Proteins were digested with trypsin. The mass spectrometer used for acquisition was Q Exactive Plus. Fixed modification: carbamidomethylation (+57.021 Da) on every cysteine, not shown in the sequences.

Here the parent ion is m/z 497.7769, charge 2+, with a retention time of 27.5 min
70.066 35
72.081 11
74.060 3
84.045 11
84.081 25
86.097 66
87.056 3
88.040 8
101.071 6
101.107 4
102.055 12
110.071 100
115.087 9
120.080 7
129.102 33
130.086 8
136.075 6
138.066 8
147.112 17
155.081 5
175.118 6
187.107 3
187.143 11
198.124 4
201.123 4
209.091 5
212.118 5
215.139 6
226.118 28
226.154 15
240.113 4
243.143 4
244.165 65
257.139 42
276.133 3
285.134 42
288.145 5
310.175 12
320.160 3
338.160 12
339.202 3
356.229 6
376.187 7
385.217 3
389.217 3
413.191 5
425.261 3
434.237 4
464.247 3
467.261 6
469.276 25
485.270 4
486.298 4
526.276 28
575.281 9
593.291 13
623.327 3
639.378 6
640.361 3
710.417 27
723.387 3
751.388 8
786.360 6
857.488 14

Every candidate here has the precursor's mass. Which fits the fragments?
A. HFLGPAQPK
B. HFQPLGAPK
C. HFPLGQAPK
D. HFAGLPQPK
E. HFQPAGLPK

D, that is, HFAGLPQPK.

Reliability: 99%
Interpreted peaks: 70.066 [immonium P], 84.045 [immonium Q-NH3], 84.081 [immonium K-NH3], 86.097 [immonium L/I], 101.071 [immonium Q], 101.107 [immonium K], 110.071 [immonium H], 120.080 [immonium F], 129.102 [y_1-H2O], 130.086 [y_1-NH3], 147.112 [y_1], 198.124 [internal-PQ-CO], 226.118 [internal-PQ], 226.154 [y_2-H2O], 244.165 [y_2], 257.139 [a_2], 276.133 [internal-FAG], 285.134 [b_2], 338.160 [b_3-H2O], 339.202 [internal-LPQ], 389.217 [internal-FAGL], 413.191 [b_4], 469.276 [y_4], 526.276 [b_5], 623.327 [b_6], 639.378 [y_6], 710.417 [y_7], 723.387 [a_7], 751.388 [b_7], 857.488 [y_8]